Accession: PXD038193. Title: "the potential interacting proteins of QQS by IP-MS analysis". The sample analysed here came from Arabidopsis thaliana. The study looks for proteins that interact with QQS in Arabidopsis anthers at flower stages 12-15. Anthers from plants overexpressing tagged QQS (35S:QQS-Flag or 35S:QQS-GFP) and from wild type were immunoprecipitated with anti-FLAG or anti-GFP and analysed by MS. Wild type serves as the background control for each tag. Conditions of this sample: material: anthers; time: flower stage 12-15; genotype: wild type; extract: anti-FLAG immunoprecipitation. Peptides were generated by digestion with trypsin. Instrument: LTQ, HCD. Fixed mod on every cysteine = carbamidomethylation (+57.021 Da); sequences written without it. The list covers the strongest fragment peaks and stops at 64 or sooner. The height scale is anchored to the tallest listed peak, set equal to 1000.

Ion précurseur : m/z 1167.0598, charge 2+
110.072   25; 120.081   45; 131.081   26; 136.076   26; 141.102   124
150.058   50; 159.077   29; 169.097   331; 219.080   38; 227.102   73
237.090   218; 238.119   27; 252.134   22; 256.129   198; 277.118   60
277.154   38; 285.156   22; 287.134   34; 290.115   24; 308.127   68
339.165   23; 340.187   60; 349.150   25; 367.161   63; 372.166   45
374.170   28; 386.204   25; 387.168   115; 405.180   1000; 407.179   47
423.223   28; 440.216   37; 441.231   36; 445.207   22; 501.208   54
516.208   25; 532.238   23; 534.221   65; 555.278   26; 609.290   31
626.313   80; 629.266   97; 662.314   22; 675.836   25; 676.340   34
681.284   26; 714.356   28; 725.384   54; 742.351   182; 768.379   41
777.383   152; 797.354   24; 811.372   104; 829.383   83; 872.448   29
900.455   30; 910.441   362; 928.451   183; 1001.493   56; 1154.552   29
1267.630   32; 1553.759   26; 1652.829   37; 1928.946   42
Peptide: AYHEQLSVPEITNAVFEPASM
Confidence in the match: near certain, 99%
PTMs: none; Calculated mass: 2332.1045 Da; Error: +0.2 ppm; Backbone bonds with an ion: 15 of 20; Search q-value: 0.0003; Observed mass: 2332.105 Da; Order not fixed by the main ion series: A1-H3, P9-E10, T12-A14
Explained peaks:
110.072   25 <H immonium>; 120.081   45 <F immonium>; 131.081   26 <internal-AS-CO>; 136.076   26 <Y immonium>; 141.102   124 <internal-PA-CO>
150.058   50 <y1>; 159.077   29 <internal-AS>; 169.097   331 <internal-PA>; 219.080   38 <y2-H2O>; 227.102   73 <internal-PE>
237.090   218 <y2>; 238.119   27 <internal-PAS-H2O>; 252.134   22 <none>; 256.129   198 <internal-PAS>; 277.118   60 <internal-FE>
277.154   38 <none>; 285.156   22 <internal-NAV>; 287.134   34 <internal-TNA>; 290.115   24 <y3-H2O>; 308.127   68 <y3>
339.165   23 <none>; 340.187   60 <internal-PEI>; 349.150   25 <none>; 367.161   63 <none>; 372.166   45 <b3>
374.170   28 <internal-FEP>; 386.204   25 <internal-TNAV>; 387.168   115 <y4-H2O>; 405.180   1000 <y4>; 407.179   47 <none>
423.223   28 <none>; 440.216   37 <none>; 441.231   36 <internal-PEIT>; 445.207   22 <internal-FEPA>; 501.208   54 <b4>
516.208   25 <y5-H2O>; 532.238   23 <none>; 534.221   65 <y5>; 555.278   26 <internal-PEITN>; 609.290   31 <none>
626.313   80 <internal-PEITNA>; 629.266   97 <b5>; 662.314   22 <none>; 675.836   25 <b12-H2O 2+>; 676.340   34 <b12-H2O 2+ iso1>
681.284   26 <y6>; 714.356   28 <a6>; 725.384   54 <none>; 742.351   182 <b6>; 768.379   41 <b14-H2O 2+>
777.383   152 <b14 2+>; 797.354   24 <none>; 811.372   104 <b7-H2O>; 829.383   83 <b7>; 872.448   29 <none>
900.455   30 <b16 2+>; 910.441   362 <b8-H2O>; 928.451   183 <b8>; 1001.493   56 <none>; 1154.552   29 <b10>
1267.630   32 <b11>; 1553.759   26 <b14>; 1652.829   37 <b15>; 1928.946   42 <b17>